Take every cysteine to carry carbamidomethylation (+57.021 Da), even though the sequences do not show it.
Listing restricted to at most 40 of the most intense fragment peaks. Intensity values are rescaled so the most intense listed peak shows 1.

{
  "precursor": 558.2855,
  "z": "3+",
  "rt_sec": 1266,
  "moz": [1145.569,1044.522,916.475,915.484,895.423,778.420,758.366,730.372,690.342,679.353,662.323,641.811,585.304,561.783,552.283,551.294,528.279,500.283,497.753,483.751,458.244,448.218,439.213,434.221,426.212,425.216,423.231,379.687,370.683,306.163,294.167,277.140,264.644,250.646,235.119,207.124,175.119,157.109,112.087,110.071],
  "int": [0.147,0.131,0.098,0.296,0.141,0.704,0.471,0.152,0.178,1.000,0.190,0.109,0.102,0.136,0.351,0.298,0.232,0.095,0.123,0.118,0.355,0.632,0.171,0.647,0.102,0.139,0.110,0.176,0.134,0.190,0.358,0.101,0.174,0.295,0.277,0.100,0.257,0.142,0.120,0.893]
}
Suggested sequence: RHPHTEHVQQTFR
Confidence: secure, 99%
PTMs: none; Molecular formula: C72H109N27O20; Monoisotopic mass: 1671.8342 Da; Matched intensity: 86%; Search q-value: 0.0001; Precursor neutral mass: 1671.835 Da; Stretches of unproven order: R1-H2, T11-F12
Explained peaks:
175.119 y1 +R
423.231 y3 +TF
551.294 y4 +Q
679.353 y5 +Q
778.420 y6 +V
915.484 y7 +H
458.244 y7++
1044.522 y8 +E
1145.569 y9 +T
641.811 y10++ +H
690.342 y11++ +P
294.167 b2 +RH
528.279 b4 +PH
264.644 b4++
758.366 b6 +TE
379.687 b6++
895.423 b7 +H
448.218 b7++
497.753 b8++ +V
561.783 b9++ +Q
157.109 y1-H2O
662.323 y5-NH3
277.140 b2-NH3
306.163 b5-H2O++
370.683 b6-H2O++
439.213 b7-H2O++
500.283 a4
730.372 a6
552.283 p-H2O+++
207.124 internal HP-CO
235.119 internal HP
110.071 imm H
112.087 imm R-NH3

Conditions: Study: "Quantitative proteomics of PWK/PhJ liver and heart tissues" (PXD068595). The sample was prepared from Mus musculus. Conditions of this sample: strain: PWK/PhJ; material: heart. The peptides result from digestion with trypsin. MS/MS on Orbitrap Exploris 480, fragmentation by HCD.